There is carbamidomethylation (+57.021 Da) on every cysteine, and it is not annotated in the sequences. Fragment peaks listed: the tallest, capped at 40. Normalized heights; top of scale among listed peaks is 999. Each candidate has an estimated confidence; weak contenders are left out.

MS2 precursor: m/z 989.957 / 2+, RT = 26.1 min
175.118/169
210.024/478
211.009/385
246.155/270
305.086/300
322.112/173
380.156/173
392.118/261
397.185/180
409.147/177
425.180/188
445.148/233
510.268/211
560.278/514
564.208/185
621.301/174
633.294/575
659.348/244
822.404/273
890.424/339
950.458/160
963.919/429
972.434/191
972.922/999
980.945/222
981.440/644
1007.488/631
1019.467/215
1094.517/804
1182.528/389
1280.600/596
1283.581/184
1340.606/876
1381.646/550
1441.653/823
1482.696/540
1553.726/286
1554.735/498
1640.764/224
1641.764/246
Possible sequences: not identified
Observed mass: 1977.899 Da

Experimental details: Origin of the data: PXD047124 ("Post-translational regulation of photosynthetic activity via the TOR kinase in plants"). This one is from Nicotiana benthamiana. The proteins were cleaved with trypsin. Instrument used: Q Exactive. Fragmentation used: HCD.